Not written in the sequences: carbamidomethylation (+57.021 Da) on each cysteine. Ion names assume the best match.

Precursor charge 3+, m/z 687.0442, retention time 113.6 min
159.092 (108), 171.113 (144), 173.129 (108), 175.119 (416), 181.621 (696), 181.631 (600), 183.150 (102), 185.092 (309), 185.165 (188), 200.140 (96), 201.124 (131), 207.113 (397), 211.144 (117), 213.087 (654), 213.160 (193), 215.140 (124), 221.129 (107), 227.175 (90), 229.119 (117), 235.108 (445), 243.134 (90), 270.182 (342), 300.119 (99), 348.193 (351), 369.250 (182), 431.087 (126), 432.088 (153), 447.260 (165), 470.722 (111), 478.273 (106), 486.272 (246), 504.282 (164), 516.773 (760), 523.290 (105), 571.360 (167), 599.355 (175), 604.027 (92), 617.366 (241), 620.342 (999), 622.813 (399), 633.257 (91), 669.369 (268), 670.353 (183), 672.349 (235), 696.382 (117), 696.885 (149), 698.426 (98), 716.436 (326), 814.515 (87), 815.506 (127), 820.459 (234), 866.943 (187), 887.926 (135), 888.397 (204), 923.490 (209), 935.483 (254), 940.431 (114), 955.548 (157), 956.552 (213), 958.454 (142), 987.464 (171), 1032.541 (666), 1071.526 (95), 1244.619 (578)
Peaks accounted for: 523.290 y5 | 620.342 y6 +P | 820.459 y8 +SL | 935.483 y9 +D | 1032.541 y10 +P | 516.773 y10++ | 1244.619 y12 +PD | 622.813 y12++ | 672.349 y13++ +V | 235.108 b2 +SF | 348.193 b3 +L | 447.260 b4 +V | 504.282 b5 +G | 617.366 b6 +I | 716.436 b7 +V | 815.506 b8 +V | 200.140 y2-H2O | 201.124 y2-NH3 | 486.272 b5-H2O | 599.355 b6-H2O | 698.426 b7-H2O | 207.113 a2 | 171.113 internal GI | 183.150 internal LP-CO | 185.092 internal PS | 185.165 internal LV-CO | 211.144 internal LP | 213.087 internal PD | 213.160 internal LV | 270.182 internal LVG | 300.119 internal PDS | 369.250 internal VGIV
Suggested sequence: SFLVGIVVPDPDSLPSFAAK (very high)
PTMs: none
Mass error: +3.4 ppm
Cleavages seen: 12 of 19
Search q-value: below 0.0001
Species: Cricetulus griseus
Neutral mass: 2058.111 Da
Order not shown by the fragments: S1-F2, P9-D10, S13-L14, S16-K20

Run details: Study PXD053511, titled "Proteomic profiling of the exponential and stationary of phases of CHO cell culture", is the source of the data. Derived from Cricetulus griseus. Experimental condition: strain: CHO-K1GS (non-antibody producing); material: cell pellet; medium: CD FortiCHO with 4 mM L-glutamine; treatment: cycloheximide before harvest; dose: 100 µg/ml for 5 min; time: 96 h (exponential phase). Enzyme: trypsin. Spectra were recorded on Orbitrap Eclipse using HCD fragmentation.